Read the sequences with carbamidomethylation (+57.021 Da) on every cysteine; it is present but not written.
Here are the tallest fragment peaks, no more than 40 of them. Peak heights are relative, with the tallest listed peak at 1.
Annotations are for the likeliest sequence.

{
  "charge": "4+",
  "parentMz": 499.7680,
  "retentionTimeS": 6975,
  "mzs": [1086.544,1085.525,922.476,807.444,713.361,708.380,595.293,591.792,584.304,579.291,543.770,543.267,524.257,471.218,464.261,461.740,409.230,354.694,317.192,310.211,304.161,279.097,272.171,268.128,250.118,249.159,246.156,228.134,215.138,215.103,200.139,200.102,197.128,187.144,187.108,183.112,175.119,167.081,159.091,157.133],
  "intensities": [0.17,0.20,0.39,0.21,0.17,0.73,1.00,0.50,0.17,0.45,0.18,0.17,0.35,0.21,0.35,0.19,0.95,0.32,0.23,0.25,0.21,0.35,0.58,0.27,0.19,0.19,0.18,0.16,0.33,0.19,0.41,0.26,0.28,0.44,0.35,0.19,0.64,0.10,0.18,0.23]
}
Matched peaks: y1 (175.12); y2 (272.17); y3 (409.23); y4 (524.26); y5 (595.29); y6 (708.38); y6²⁺ (354.69); y7 (807.44); y8 (922.48); y8²⁺ (461.74); y9 (1085.53); y9²⁺ (543.27); b2 (215.14); b2-H2O (197.13); b3-H2O (310.21); a2 (187.14); internal DV-CO (187.11); internal NL-CO (200.14); internal DV (215.10); internal NL (228.13); internal YD (279.10); internal PSTAN (471.22); internal PSTANL (584.30); y9²⁺ 13C (543.77)
Possible identities:
- LTIPSTANLYDVLADHPR, 99%
PTMs: none; Chemical formula: C89H142N24O28; Theoretical neutral mass: 1995.0425 Da; Matched intensity: 70%; Protein: fructose-bisphosphate aldolase (fda, Q5LS70); Location: 213-230; Observed mass: 1995.043 Da; Order not shown by the fragments: L1-T2, I3-L9

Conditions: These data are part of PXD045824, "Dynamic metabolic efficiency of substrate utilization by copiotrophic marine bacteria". Species listed for the study: Alteromonas macleodii and Ruegeria pomeroyi DSS-3. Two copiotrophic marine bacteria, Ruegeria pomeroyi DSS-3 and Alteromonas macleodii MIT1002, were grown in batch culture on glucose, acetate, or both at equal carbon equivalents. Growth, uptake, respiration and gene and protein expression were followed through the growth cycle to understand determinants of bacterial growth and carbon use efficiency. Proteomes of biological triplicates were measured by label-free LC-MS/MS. Experimental condition: strain: DSS-3; material: cells; medium: acetate. Proteins were cut into peptides with trypsin. Acquired on Orbitrap Fusion.